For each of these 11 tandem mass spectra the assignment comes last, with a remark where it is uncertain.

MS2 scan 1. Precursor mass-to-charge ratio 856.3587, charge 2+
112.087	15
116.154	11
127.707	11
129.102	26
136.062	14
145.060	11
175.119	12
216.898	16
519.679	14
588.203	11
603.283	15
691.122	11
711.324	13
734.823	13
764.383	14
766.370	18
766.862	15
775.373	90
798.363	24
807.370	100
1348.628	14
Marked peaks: nothing assigned
Peptide call: not identified

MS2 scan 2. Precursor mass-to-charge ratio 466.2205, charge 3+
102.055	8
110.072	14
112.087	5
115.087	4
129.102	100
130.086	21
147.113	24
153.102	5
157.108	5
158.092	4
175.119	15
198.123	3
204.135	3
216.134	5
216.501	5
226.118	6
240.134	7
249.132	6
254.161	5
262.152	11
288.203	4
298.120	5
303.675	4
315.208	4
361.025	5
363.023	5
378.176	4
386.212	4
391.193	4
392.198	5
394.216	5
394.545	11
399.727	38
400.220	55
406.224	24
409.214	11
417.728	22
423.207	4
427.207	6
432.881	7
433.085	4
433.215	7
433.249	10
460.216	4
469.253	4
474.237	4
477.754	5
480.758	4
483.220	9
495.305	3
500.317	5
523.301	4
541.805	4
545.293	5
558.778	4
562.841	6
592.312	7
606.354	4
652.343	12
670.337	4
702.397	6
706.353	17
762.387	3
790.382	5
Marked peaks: nothing assigned
Peptide call: unidentified

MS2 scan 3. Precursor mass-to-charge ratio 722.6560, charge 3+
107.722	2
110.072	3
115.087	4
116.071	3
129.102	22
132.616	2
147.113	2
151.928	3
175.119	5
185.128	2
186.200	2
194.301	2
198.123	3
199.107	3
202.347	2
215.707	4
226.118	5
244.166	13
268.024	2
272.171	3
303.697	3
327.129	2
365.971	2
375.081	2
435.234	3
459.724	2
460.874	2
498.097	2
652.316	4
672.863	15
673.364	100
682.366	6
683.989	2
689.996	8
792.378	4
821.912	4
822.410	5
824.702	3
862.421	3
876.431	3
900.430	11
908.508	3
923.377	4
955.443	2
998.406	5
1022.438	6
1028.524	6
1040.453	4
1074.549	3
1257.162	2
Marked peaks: nothing assigned
Peptide call: unassigned

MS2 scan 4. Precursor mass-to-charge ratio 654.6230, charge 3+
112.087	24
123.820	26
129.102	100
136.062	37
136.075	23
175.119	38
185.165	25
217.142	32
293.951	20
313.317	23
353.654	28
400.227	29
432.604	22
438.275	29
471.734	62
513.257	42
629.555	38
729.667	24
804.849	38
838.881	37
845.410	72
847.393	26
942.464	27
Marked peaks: nothing assigned
Peptide call: not identified

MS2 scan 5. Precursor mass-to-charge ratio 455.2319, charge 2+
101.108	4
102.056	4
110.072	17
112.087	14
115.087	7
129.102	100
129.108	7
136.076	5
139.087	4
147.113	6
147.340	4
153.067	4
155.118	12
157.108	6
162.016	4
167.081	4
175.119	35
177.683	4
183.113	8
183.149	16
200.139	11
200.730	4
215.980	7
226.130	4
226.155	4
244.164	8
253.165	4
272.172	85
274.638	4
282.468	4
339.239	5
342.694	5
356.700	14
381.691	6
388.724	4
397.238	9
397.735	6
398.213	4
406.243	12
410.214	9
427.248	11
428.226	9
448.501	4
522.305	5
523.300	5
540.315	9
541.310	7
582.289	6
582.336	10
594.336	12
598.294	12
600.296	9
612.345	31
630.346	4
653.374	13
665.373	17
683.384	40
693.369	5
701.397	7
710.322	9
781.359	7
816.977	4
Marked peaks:
272.172  y2
683.384  y7-H3PO4
175.119  y1
612.345  y6-H3PO4
112.087  R-NH3 immonium
406.243  parent-H3PO4(2+)
200.139  b2
428.226  y4-H3PO4
710.322  y6
540.315  b6-H3PO4
183.113  b2-NH3
781.359  y7
541.310  y5-H3PO4
157.108  y1-H2O
101.108  a1
253.165  b3-H2O
Peptide call: KAALSS(+79.97)PR
Confidence: good, 90%
Next best: KAALS(+79.97)SPR - speculative, 10%
Too few site-determining ions to place the modification firmly.

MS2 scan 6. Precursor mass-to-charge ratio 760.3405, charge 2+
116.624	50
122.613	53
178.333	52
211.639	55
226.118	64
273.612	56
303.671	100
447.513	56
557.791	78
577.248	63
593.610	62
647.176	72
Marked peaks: nothing assigned
Peptide call: none found

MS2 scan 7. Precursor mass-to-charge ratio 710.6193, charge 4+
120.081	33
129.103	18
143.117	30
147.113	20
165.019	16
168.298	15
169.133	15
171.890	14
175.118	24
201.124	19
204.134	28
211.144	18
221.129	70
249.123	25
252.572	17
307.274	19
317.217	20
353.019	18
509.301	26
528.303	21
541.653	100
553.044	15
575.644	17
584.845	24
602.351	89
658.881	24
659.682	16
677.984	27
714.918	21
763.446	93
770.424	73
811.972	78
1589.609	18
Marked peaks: nothing assigned
Peptide call: no peptide assigned

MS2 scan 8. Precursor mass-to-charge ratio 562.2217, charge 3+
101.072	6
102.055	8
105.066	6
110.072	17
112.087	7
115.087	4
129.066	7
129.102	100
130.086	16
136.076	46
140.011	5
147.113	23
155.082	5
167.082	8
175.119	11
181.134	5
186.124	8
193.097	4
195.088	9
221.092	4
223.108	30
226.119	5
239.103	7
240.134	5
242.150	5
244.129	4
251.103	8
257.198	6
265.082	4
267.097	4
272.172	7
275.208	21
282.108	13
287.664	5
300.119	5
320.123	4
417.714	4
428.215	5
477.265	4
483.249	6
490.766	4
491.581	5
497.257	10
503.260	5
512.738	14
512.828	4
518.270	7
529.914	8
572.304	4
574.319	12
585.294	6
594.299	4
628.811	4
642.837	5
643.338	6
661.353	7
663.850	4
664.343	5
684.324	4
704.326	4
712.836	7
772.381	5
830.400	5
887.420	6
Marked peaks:
129.102  y1-H2O
136.076  Y immonium
223.108  a2
147.113  y1
275.208  y2
130.086  y1-NH3
282.108  PSD-H2O internal
574.319  y5
102.055  E immonium
251.103  b2
585.294  y11-H3PO4(2+)
643.338  y6-H3PO4
257.198  y2-H2O
772.381  y7-H3PO4
300.119  PSD internal
428.215  PSDK internal
287.664  y5(2+)
320.123  b3-H3PO4
477.265  y4
Peptide call: SYS(+79.97)PDGKES(+79.97)PSDKK
Confidence: good, 85%
Next best: S(+79.97)YSPDGKES(+79.97)PSDKK - speculative, 5%
Too few site-determining ions to place the modification firmly.

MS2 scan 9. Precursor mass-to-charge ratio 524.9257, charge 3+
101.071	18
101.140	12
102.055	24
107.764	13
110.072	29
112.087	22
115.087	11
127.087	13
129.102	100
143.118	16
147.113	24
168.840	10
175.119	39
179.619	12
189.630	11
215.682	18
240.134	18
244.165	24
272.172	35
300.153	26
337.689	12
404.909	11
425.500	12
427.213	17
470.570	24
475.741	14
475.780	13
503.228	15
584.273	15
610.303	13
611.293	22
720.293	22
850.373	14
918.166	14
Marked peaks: nothing assigned
Peptide call: unidentified

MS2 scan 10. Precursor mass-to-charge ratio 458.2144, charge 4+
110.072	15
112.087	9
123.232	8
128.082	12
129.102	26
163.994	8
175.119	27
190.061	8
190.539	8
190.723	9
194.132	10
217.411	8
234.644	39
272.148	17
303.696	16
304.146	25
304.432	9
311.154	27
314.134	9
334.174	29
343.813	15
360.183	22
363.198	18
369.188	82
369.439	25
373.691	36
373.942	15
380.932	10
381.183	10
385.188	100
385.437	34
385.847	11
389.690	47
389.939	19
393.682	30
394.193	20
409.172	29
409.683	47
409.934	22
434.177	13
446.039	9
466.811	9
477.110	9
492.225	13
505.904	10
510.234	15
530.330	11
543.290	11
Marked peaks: nothing assigned
Peptide call: no peptide assigned

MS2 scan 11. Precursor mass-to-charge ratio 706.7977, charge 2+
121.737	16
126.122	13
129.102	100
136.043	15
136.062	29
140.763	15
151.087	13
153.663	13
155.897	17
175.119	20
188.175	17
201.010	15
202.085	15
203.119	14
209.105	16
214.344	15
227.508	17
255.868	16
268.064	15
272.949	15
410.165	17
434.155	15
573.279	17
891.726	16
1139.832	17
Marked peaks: nothing assigned
Peptide call: unidentified

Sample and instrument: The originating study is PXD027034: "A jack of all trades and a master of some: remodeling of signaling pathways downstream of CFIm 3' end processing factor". The biological source of the sample is Homo sapiens. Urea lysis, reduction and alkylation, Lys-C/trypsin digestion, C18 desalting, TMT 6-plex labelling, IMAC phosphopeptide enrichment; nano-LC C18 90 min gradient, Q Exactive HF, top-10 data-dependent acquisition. The instrument in this experiment was Q Exactive HF.